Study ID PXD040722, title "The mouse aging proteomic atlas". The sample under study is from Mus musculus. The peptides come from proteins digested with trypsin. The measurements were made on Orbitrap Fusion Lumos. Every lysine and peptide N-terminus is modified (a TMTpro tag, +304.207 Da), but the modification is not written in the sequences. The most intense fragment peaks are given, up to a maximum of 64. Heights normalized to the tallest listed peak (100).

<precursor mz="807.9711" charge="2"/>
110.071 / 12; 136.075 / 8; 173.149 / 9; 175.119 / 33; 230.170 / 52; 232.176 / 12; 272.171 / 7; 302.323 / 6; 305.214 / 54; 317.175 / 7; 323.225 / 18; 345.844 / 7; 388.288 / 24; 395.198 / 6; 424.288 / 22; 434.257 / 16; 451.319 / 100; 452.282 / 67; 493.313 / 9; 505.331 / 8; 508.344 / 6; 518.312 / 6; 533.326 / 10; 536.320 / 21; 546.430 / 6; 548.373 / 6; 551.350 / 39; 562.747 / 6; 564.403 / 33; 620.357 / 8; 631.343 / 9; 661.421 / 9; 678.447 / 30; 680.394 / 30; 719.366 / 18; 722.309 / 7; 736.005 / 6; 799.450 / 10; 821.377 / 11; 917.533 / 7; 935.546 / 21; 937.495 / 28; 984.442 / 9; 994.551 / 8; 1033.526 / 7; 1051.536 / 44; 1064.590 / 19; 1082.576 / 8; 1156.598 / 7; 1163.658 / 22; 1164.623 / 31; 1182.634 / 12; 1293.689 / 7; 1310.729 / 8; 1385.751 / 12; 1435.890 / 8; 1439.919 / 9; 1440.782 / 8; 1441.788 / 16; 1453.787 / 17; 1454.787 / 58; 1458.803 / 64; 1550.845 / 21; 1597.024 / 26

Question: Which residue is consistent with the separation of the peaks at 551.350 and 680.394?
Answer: The observed gap, 129.044, agrees with the residue mass of glutamate (E), 129.043.

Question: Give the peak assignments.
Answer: intact tag (305.21), a(1) (424.29), y(1) (451.32), b(1) (452.28), b(2) (551.35), y(2) (564.40), y(3)-NH3 (661.42), y(3) (678.45), b(3) (680.39), prec-NH3^2+ (799.45), y(5)-H2O (917.53), y(5) (935.55), b(5) (937.50), b(6)-H2O (1033.53), b(6) (1051.54), y(6) (1064.59), y(7) (1163.66), b(7) (1164.62)

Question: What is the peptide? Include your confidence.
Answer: FVEEQNLK
Confidence in the match: 0.99

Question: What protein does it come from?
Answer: 6-phosphofructo-2-kinase/fructose-2, 6-biphosphatase 3 splice variant 2 (Pfkfb3, A7UAK5), residues 285 to 292.

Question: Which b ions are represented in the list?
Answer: b1, b2, b3, b5, b6 and b7.